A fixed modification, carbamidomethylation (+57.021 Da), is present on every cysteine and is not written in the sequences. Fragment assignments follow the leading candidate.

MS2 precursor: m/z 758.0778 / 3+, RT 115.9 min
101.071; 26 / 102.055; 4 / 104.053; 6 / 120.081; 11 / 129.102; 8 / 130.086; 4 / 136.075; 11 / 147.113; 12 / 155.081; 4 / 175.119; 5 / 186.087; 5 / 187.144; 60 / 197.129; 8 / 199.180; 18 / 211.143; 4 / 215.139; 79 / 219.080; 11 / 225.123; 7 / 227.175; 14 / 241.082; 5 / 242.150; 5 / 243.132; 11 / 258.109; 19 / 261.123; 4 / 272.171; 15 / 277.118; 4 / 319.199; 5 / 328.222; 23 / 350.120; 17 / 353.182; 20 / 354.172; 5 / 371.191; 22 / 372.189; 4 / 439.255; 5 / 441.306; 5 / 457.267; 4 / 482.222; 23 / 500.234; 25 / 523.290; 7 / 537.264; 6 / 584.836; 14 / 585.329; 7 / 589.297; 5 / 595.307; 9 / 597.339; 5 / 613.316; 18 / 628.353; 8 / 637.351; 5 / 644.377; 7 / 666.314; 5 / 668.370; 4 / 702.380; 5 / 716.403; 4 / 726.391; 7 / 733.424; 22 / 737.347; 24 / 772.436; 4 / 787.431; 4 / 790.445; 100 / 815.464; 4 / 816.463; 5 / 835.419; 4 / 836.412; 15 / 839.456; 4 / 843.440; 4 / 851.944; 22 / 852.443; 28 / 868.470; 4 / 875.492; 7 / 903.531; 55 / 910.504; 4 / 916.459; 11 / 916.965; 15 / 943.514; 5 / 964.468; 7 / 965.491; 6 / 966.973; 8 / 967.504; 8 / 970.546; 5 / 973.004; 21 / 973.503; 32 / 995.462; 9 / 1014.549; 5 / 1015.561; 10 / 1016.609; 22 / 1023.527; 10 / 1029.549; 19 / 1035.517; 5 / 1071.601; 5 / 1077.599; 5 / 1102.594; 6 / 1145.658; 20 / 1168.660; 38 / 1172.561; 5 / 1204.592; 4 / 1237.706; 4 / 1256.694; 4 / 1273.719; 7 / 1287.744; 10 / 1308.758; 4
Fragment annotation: [(147.113, "y1 +K"), (537.264, "y4 +NFE"), (666.314, "y5 +E"), (737.347, "y6 +A"), (836.412, "y7 +V"), (964.468, "y8 +Q"), (1035.517, "y9 +A"), (851.944, "y15²⁺"), (916.459, "y16²⁺ +E"), (973.004, "y17²⁺ +L"), (1029.549, "y18²⁺ +I"), (215.139, "b2 +TL"), (328.222, "b3 +I"), (441.306, "b4 +L"), (1237.706, "b11"), (1308.758, "b12 +A"), (868.470, "b16²⁺"), (129.102, "y1-H2O"), (130.086, "y1-NH3"), (197.129, "b2-H2O"), (187.144, "a2"), (668.370, "internal PTRELA"), (101.071, "Imm-Q"), (102.055, "Imm-E"), (120.081, "Imm-F"), (852.443, "y15²⁺ iso1"), (916.965, "y16²⁺ iso1"), (973.503, "y17²⁺ iso1")]
Suggested sequence: TLILEPTRELAAQVAENFEK [0.99]
Modified residues: none; Error: +0.2 ppm; Matched intensity: 37%; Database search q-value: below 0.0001; Precursor neutral mass: 2271.212 Da; Order not fixed by the main ion series: T1-L2, P6-A11, N17-E19
Probable co-eluting peptide: EIQELIGPLGFTAK, charge 2, m/z 758.42; its peaks: b2 243.132, y3 319.199, b3 371.191, b4 500.234, y5 523.290, b5 613.316, y7 733.424, y8 790.445, y9 903.531, y10 1016.609, y11 1145.658, y12 1273.719

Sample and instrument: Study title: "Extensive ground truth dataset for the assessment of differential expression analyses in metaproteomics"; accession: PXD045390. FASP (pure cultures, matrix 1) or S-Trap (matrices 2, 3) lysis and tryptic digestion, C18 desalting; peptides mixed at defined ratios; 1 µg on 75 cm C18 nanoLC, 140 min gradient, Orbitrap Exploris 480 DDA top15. The proteins underwent trypsin digestion. Fragmentation: HCD; instrument: Orbitrap Exploris 480.